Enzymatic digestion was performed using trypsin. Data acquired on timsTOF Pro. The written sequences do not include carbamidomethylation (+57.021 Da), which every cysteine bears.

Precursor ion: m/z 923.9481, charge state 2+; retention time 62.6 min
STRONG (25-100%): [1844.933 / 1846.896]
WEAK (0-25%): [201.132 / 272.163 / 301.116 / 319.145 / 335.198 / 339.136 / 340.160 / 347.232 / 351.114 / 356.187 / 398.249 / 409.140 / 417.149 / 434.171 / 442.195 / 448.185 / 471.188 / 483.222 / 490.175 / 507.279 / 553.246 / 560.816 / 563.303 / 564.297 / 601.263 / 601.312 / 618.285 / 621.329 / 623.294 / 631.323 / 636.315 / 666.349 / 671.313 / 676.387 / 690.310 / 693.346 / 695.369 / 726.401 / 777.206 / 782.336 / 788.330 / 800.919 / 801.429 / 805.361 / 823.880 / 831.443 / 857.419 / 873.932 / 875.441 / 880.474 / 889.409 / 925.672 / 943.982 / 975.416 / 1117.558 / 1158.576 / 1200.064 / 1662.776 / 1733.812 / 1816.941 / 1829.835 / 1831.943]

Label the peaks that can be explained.
347.232 y(3) | 563.303 y(5) | 676.387 y(6) | 880.474 y(8) | 1158.576 y(10) | 1662.776 y(15) | 1733.812 y(16) | 618.285 b(6) | 601.263 b(6)-NH3 | 671.313 b(7)-H2O | 1846.896 p | 301.116 int(NDA) | 434.171 int(FGND)

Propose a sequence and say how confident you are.
LAFGNDADYGFLDTLSK
Est. probability: 0.99

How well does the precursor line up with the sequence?
Referenced to the computed m/z of 923.9465, the error is +1.7 ppm.